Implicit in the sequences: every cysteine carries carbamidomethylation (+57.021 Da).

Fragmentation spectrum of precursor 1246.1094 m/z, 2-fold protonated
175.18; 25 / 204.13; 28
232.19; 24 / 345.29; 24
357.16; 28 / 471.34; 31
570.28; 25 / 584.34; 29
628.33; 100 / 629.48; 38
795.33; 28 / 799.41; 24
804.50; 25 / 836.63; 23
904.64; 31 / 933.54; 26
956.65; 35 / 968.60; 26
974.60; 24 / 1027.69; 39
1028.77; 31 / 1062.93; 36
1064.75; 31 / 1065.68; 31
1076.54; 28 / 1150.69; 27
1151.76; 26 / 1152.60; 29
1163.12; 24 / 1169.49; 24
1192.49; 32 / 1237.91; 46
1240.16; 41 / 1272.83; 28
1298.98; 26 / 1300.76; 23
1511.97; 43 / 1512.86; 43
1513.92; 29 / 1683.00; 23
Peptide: NLNEIIFM(+15.99)NNGLNSCLPADIGR
Confidence in the match: good
Mods: oxidation on M8 | Elemental formula: C105H171N31O35S2 | Mass error: +1.9 ppm | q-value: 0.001 | Observed mass: 2490.204 Da
Fragment ions: 175.18 -> y1, 232.19 -> y2, 345.29 -> y3, 471.34 -> b4, 584.34 -> b5, 628.33 -> y6, 629.48 -> y6 M+1, 974.60 -> b8-NH3, 1272.83 -> y12

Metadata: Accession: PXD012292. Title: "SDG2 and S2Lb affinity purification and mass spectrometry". The sample was obtained from Arabidopsis thaliana. Affinity purification-mass spectrometry was used to identify proteins interacting with the Arabidopsis histone H3K4 methyltransferase SDG2 and the COMPASS-like subunit S2Lb. Immunoprecipitates from myc-SDG2 and S2Lb-GFP expressing seedlings were compared with wild-type seedling controls across biological replicates. Anti-GFP or anti-MYC trap immunoprecipitation from 10-day-old seedlings in modified RIPA buffer; single SDS-PAGE gel slice, in-gel trypsin/LysC digestion; nanoLC C18 100-min gradient on Orbitrap Fusion, HCD MS/MS in ion trap. Recorded for this sample: material: seedlings; time: 10 days old. Proteolytic enzyme: trypsin. For these measurements the instrument was Orbitrap Fusion. Fragment tolerance: 0.5 m/z.